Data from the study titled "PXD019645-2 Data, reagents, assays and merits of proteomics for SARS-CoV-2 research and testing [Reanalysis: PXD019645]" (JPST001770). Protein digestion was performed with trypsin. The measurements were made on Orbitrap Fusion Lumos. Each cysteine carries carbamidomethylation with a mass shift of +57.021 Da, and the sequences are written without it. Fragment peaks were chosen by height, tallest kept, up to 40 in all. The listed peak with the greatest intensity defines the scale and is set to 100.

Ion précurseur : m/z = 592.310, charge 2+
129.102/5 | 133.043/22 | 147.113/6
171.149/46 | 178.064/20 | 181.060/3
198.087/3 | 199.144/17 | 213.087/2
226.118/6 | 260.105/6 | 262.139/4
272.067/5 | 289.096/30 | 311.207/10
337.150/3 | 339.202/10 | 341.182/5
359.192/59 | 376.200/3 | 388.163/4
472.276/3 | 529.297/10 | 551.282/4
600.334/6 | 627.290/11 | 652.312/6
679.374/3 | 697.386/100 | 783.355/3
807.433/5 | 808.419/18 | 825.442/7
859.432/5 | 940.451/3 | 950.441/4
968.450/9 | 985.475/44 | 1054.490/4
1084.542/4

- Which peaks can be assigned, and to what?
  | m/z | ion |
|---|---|
| 147.11 | y1 +K |
| 262.14 | y2 +D |
| 359.19 | y3 +P |
| 472.28 | y4 +L |
| 529.30 | y5 +G |
| 600.33 | y6 +A |
| 697.39 | y7 +P |
| 985.48 | y9 +CQ |
| 1084.54 | y10 +V |
| 199.14 | b2 +VV |
| 129.10 | y1-H2O |
| 341.18 | y3-H2O |
| 679.37 | y7-H2O |
| 808.42 | y8-NH3 |
| 968.45 | y9-NH3 |
| 171.15 | a2 |
| 213.09 | internal-PD |
| 226.12 | internal-QP |
| 260.11 | internal-VC |
| 289.10 | internal-CQ |
| 339.20 | internal-PAGL |
| 388.16 | internal-VCQ |
| 551.28 | internal-PAGLPD |
| 133.04 | imm. C(cam) |

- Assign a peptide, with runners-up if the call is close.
  VVCQPAGLPDK - very strong, 99%